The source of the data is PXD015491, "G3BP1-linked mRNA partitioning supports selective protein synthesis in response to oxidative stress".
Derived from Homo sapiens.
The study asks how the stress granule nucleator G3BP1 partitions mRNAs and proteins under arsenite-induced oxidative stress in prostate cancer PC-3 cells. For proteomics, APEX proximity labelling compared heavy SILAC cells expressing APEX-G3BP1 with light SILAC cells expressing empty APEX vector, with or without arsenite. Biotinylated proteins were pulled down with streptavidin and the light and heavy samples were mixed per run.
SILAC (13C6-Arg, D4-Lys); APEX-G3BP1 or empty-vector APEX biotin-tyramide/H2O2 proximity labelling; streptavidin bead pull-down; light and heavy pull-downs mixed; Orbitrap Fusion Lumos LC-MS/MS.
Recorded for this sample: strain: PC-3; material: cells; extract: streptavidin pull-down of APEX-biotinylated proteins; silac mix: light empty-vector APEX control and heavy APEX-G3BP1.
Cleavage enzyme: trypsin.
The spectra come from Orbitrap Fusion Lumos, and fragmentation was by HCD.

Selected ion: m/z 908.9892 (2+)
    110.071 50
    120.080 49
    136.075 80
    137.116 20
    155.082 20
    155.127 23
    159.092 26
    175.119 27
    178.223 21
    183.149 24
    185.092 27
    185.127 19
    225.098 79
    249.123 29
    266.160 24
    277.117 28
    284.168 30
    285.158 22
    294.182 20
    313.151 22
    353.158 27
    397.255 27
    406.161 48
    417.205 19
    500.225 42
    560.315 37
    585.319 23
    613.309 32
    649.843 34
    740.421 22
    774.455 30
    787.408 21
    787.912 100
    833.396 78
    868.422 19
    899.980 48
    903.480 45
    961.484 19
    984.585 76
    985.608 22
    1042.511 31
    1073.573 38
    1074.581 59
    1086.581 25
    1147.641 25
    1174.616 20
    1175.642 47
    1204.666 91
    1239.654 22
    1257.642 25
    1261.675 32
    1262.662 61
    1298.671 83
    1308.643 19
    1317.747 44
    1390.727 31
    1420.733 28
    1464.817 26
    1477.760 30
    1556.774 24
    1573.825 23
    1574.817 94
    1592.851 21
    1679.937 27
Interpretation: HSQFIGYPITLYLEK[Label:13C(6)15N(2)]
ID confidence: 0.50
Lower-ranked matches: HSQFLGYPITLYLEK[Label:13C(6)15N(2)] (0.50)
Explained peaks, assuming the first: y1 +K[Label:13C(6)15N(2)] 155.13 | y2 +E 284.17 | y3 +L 397.26 | y4 +Y 560.32 | y6 +TL 774.46 | y8 +PI 984.59 | y9 +Y 1147.64 | y10 +G 1204.67 | y11 +I 1317.75 | y12 +F 1464.82 | y13 +Q 1592.85 | y14 +S 1679.94 | b2 +HS 225.10 | b3 +Q 353.16 | b4 +F 500.23 | b5 +I 613.31 | b7 +GY 833.40 | b7 2+ 417.21 | b11 1257.64 | b12 +Y 1420.73 | y1-H2O 137.12 | y2-H2O 266.16 | b11-H2O 1239.65 | p-H2O 2+ 899.98 | imm H 110.07 | imm F 120.08 | imm Y 136.08